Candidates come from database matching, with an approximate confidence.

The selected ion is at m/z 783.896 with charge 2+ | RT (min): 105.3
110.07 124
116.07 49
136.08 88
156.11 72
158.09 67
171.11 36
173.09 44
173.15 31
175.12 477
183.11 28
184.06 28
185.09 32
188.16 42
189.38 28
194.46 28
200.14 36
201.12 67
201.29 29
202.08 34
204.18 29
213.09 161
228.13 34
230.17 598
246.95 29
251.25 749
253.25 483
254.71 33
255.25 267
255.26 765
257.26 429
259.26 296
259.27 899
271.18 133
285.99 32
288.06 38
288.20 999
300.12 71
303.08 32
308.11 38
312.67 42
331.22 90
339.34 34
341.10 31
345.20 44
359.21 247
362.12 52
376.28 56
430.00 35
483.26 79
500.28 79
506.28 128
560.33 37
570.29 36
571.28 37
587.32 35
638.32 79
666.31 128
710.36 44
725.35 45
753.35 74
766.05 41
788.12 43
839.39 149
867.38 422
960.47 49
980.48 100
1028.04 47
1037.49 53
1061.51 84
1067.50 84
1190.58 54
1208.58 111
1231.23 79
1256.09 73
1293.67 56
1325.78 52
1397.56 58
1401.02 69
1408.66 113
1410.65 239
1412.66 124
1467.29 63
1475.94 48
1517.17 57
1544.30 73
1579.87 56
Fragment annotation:
* 175.12 = y1
* 288.20 = y2
* 500.28 = y4
* 587.32 = y5
* 1061.51 = y9
* 1208.58 = y10
* 359.21 = b1
* 506.28 = b2
* 666.31 = b3
* 753.35 = b4
* 867.38 = b5
* 980.48 = b6
* 1067.50 = b7
* 158.09 = y1-NH3
* 271.18 = y2-NH3
* 483.26 = y4-NH3
* 570.29 = y5-NH3
* 331.22 = a1
* 638.32 = a3
* 725.35 = a4
* 839.39 = a5
* 300.12 = int SPD
* 362.12 = int C(cam)SN
* 230.17 = tag ion
Peptide matches:
  (tmt)-EFC(cam)SNLSPDIR | very strong, 99%
Modifications: a TMT 6/10/11-plex tag on the N-terminus and carbamidomethylation on C3 | Chemical formula: C64[13C]4H108N17[15N]O22S | Bonds covered: 9 of 10 | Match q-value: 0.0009 | Protein match: Serine/threonine-protein phosphatase 2A regulatory subunit A (MGAL_10B028679, A0A8B6HB25) | Position in protein: 309-319 | Neutral mass: 1565.777 Da | Order taken from the database: P8-D9

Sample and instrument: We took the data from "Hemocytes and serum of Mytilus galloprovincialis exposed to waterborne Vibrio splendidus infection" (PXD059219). Sample: Mytilus galloprovincialis. Protein digestion was performed with trypsin. Recorded on LTQ Orbitrap Elite.